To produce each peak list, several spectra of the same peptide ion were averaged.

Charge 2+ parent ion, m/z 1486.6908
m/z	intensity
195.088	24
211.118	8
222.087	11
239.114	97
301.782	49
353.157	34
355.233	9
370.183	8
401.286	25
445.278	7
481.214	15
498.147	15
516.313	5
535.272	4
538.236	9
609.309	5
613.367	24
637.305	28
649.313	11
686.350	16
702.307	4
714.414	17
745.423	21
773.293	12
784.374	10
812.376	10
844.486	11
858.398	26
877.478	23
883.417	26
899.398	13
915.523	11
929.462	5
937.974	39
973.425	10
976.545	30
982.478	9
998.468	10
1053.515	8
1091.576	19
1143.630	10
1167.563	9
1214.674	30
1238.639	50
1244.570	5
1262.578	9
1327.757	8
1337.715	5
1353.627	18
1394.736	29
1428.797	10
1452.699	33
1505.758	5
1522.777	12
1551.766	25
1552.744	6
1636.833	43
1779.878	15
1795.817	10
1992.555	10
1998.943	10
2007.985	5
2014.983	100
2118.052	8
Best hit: IFTEY(+79.97)RKTH(+79.97)NQGVFDVYTPDILR
Probability correct: 0.55
Could also be: IFT(+79.97)EYRKTH(+79.97)NQGVFDVYTPDILR (prob. 0.30); IFTEYRKT(+79.97)H(+79.97)NQGVFDVYTPDILR (prob. 0.10)
Same sequence; the site is what is uncertain.
Species: Escherichia coli
Peak annotations, taking the likeliest candidate:
195.088	24	unassigned
211.118	8	unassigned
222.087	11	unassigned
239.114	97	unassigned
301.782	49	unassigned
353.157	34	unassigned
355.233	9	unassigned
370.183	8	unassigned
401.286	25	y3
445.278	7	unassigned
481.214	15	unassigned
498.147	15	unassigned
516.313	5	y4
535.272	4	unassigned
538.236	9	unassigned
609.309	5	unassigned
613.367	24	y5
637.305	28	unassigned
649.313	11	unassigned
686.350	16	unassigned
702.307	4	unassigned
714.414	17	y6
745.423	21	unassigned
773.293	12	unassigned
784.374	10	unassigned
812.376	10	unassigned
844.486	11	unassigned
858.398	26	unassigned
877.478	23	y7
883.417	26	unassigned
899.398	13	unassigned
915.523	11	unassigned
929.462	5	unassigned
937.974	39	unassigned
973.425	10	unassigned
976.545	30	y8
982.478	9	unassigned
998.468	10	unassigned
1053.515	8	unassigned
1091.576	19	y9
1143.630	10	unassigned
1167.563	9	unassigned
1214.674	30	unassigned
1238.639	50	y10
1244.570	5	unassigned
1262.578	9	unassigned
1327.757	8	unassigned
1337.715	5	y11
1353.627	18	unassigned
1394.736	29	y12
1428.797	10	unassigned
1452.699	33	unassigned
1505.758	5	y13-NH3
1522.777	12	y13
1551.766	25	unassigned
1552.744	6	unassigned
1636.833	43	y14
1779.878	15	unassigned
1795.817	10	unassigned
1992.555	10	unassigned
1998.943	10	unassigned
2007.985	5	unassigned
2014.983	100	unassigned
2118.052	8	unassigned

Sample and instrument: The material is from Escherichia coli. Spectra were acquired by HCD fragmentation.